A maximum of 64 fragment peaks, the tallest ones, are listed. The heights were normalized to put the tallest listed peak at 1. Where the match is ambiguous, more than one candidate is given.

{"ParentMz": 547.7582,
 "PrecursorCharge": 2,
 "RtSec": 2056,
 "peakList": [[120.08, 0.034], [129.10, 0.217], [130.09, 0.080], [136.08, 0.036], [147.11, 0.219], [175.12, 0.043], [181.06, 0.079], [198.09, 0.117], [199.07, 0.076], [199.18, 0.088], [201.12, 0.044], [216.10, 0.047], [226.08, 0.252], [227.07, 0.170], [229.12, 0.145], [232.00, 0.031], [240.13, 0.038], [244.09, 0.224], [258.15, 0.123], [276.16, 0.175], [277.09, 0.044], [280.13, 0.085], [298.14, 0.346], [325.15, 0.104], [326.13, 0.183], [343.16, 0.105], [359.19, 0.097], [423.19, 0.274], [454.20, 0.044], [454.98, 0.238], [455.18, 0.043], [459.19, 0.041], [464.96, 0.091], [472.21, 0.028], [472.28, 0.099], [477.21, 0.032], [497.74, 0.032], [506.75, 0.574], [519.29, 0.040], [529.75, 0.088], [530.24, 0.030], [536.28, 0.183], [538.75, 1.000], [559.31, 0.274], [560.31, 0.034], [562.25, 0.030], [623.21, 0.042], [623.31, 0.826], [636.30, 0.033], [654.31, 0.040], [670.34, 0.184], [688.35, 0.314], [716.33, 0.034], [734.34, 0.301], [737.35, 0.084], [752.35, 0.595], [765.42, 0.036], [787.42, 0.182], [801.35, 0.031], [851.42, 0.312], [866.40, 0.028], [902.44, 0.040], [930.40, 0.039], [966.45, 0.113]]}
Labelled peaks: 147.11 [y1+ +K] | 276.16 [y2+ +E] | 423.19 [y3+ +M[Oxidation]] | 536.28 [y4+ +L] | 623.31 [y5+ +S] | 752.35 [y6+ +E] | 851.42 [y7+ +V] | 966.45 [y8+ +D] | 244.09 [b2+ +QD] | 343.16 [b3+ +V] | 472.21 [b4+ +E] | 129.10 [y1-H2O+] | 130.09 [y1-NH3+] | 258.15 [y2-H2O+] | 359.19 [y3-CH4SO+] | 472.28 [y4-CH4SO+] | 559.31 [y5-CH4SO+] | 688.35 [y6-CH4SO+] | 734.34 [y6-H2O+] | 787.42 [y7-CH4SO+] | 226.08 [b2-H2O+] | 227.07 [b2-NH3+] | 325.15 [b3-H2O+] | 326.13 [b3-NH3+] | 454.20 [b4-H2O+] | 455.18 [b4-NH3+] | 654.31 [b6-H2O+] | 801.35 [b7-H2O+] | 930.40 [b8-H2O+] | 216.10 [a2+] | 538.75 [p-H2O++] | 201.12 [int. SL] | 229.12 [int. VE] | 277.09 [int. M[Oxidation]E] | 477.21 [int. ESLM[Oxidation]]
Peptide candidates:
  QDVESLM[Oxidation]EK (prob. 99%)
Share of listed intensity explained: 72%
Source protein: Coiled-coil domain-containing protein 91 (CCDC91, Q7Z6B0)
Residues: 157-165
Observed mass: 1093.502 Da

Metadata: The sample was sourced from Homo sapiens. The proteins had been digested by trypsin. Peptide fragmentation: HCD.